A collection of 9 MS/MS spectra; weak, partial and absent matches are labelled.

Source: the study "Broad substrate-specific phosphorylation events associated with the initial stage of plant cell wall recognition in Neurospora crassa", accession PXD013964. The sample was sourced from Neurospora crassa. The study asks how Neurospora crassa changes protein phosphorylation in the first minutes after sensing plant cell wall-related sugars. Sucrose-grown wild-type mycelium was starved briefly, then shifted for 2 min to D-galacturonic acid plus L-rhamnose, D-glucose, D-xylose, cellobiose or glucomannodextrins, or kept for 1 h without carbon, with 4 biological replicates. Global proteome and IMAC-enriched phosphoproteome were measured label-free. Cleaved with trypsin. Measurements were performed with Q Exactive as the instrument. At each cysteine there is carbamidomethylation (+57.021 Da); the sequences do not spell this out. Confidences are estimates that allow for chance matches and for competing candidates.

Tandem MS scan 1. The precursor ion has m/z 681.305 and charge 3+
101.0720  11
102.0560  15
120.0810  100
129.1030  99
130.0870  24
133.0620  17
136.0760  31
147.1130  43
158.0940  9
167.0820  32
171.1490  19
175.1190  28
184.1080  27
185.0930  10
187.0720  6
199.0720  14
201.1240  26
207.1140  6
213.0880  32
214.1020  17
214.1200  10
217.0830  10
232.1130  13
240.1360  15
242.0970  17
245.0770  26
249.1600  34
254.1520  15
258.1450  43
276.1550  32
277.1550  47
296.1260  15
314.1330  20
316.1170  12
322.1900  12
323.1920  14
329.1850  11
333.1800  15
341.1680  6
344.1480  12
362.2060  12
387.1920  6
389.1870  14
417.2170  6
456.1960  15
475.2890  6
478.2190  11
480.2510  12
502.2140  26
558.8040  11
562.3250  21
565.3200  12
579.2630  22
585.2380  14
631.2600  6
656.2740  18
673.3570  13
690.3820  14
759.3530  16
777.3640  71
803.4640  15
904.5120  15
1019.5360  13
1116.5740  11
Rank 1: unassigned

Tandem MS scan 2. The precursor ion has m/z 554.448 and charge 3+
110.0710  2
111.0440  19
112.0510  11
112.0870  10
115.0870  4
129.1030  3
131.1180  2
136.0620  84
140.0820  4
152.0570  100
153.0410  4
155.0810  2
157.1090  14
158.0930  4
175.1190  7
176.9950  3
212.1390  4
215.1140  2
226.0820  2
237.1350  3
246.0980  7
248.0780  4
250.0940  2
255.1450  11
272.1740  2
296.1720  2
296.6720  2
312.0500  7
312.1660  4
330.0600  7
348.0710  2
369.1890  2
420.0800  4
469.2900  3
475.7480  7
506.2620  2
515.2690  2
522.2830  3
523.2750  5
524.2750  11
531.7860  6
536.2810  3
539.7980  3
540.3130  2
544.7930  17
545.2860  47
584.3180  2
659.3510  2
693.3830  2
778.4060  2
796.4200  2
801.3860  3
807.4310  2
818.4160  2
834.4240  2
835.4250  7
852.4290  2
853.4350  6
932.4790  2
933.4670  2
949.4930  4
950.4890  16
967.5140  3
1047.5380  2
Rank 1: unidentified

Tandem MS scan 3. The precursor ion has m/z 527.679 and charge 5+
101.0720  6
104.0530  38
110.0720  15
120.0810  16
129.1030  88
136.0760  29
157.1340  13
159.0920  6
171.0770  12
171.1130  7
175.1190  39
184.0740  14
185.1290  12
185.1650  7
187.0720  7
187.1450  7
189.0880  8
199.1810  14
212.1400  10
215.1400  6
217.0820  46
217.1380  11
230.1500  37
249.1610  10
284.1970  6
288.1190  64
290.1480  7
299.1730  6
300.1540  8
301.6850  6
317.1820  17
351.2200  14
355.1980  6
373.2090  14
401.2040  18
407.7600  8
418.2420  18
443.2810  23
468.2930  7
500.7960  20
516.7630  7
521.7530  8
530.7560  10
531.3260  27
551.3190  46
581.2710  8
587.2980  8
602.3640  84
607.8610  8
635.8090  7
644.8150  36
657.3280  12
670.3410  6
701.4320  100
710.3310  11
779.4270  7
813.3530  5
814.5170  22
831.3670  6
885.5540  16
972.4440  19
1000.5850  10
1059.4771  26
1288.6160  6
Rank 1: unidentified

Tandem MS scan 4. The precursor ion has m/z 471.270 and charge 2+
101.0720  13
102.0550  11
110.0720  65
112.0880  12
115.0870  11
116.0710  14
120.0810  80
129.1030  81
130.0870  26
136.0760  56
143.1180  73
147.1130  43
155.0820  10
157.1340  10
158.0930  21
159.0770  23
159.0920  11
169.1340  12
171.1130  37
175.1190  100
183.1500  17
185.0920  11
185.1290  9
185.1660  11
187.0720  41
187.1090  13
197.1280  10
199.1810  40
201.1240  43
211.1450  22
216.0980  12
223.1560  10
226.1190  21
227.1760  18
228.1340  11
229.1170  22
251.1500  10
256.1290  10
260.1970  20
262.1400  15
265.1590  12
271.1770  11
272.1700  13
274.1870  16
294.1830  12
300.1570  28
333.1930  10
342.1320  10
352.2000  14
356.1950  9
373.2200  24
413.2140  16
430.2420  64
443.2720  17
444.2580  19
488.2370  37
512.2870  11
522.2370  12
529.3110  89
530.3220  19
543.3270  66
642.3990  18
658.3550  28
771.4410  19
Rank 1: AVIDIPSAR [favoured]
What each peak is: 112.0880 (immonium R-NH3), 143.1180 (a2), 158.0930 (y1-NH3), 171.1130 (b2), 175.1190 (y1), 256.1290 (internal PSA), 272.1700 (y5++), 333.1930 (y3), 413.2140 (y4-NH3), 430.2420 (y4), 543.3270 (y5), 658.3550 (y6), 771.4410 (y7)

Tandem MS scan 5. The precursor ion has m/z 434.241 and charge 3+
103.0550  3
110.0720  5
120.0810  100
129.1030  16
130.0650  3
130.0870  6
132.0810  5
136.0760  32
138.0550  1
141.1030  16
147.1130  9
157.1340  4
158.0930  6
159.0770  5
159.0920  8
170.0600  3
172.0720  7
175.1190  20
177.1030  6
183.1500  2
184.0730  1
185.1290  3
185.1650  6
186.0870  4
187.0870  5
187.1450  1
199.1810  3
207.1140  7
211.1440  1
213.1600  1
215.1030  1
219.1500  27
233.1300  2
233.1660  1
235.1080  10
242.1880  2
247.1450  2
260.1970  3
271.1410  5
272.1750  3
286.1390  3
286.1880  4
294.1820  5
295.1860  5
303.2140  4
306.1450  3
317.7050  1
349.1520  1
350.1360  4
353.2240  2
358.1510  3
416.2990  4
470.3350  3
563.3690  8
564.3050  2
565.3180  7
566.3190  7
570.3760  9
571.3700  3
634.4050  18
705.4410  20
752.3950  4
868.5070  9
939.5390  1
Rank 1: no reliable match

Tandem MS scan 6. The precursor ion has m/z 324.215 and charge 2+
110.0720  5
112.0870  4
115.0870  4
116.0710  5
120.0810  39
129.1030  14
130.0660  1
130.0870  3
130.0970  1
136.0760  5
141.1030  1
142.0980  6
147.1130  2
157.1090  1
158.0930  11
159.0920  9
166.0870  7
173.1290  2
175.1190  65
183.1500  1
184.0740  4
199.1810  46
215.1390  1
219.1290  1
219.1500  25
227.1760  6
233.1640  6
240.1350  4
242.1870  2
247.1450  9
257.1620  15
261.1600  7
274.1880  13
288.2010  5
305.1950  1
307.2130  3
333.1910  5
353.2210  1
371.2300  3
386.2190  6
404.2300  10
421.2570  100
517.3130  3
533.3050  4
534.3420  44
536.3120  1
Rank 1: no peptide assigned

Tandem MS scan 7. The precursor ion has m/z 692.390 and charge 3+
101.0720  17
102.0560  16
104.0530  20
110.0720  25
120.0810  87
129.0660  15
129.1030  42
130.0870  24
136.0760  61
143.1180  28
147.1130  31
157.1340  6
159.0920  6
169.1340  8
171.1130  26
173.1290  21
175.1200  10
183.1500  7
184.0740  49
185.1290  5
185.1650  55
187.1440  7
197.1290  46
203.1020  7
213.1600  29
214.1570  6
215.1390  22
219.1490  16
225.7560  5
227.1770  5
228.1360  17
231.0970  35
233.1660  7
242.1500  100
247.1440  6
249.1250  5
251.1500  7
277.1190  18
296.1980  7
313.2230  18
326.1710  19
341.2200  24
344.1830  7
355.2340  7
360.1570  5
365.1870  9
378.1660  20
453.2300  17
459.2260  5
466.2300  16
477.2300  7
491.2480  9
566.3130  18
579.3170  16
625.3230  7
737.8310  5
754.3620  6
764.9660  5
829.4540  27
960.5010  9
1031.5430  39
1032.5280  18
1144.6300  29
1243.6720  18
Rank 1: no peptide assigned

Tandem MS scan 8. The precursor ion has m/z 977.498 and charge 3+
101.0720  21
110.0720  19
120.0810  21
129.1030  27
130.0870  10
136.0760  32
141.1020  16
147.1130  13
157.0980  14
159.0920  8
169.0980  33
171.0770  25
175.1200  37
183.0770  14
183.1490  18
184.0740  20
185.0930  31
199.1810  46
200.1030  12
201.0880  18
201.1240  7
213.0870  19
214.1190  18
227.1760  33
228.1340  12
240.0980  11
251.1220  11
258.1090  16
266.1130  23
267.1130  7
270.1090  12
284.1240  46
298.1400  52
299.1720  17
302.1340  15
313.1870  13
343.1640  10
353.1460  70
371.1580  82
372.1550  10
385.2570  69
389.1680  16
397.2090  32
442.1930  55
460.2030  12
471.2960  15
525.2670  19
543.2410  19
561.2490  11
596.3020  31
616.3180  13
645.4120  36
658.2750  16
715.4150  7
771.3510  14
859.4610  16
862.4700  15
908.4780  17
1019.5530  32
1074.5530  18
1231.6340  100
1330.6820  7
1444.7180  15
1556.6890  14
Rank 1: unidentified

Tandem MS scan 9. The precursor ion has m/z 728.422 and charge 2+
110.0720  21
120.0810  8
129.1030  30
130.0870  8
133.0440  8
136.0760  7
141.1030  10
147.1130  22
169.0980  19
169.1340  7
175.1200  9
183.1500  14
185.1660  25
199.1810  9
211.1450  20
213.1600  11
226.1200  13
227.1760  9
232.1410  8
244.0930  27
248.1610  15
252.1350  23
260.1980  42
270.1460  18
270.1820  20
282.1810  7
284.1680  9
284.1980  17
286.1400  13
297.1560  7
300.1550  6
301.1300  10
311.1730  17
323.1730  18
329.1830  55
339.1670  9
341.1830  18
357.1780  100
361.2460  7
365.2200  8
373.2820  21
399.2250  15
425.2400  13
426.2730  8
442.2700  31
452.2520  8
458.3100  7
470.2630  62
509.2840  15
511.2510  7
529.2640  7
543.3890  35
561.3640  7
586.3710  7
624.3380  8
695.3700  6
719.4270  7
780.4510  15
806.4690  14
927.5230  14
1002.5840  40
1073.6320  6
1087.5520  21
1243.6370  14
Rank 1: unassigned